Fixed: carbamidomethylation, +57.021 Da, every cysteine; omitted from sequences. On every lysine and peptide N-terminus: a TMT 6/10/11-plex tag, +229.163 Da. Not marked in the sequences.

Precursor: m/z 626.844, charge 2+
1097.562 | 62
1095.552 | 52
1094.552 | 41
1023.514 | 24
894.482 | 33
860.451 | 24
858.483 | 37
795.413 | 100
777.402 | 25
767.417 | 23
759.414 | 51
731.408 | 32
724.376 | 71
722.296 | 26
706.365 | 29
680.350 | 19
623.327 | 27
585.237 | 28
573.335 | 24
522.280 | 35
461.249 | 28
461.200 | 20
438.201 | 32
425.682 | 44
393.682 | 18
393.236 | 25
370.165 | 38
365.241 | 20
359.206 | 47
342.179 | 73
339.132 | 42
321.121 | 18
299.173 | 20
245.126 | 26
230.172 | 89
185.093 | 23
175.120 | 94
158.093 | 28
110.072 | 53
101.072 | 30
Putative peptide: YETTAVPSR - 99%
Explained intensity: 54%
Source protein: ATP-dependent endonuclease of the OLD family-like protein (Dhaf_0640, B8FV59)
Organism: Desulfitobacterium hafniense
Measured neutral mass: 1251.673 Da
Order taken from the database: P7-S8
Peaks accounted for:
b5: 795.413
y1: 175.120
cleaved tag: 230.172
y3-NH3: 342.179
b4: 724.376
y3: 359.206
b2: 522.280
b6: 894.482
y7: 731.408
b4-H2O: 706.365
y1-NH3: 158.093
b3: 623.327
y2-NH3: 245.126
b5-H2O: 777.402
b1: 393.236
y8: 860.451
a5: 767.417
int(PS): 185.093
a1: 365.241

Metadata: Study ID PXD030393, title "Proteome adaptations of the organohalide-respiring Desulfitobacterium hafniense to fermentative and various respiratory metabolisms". Taxonomy: Desulfitobacterium hafniense DCB-2. Conditions of this sample: strain: DCB-2; material: cells; extract: OFF-Gel peptide fraction; fraction: 07. The digesting enzyme was trypsin. Instrument: Orbitrap Fusion Lumos; fragmentation: HCD.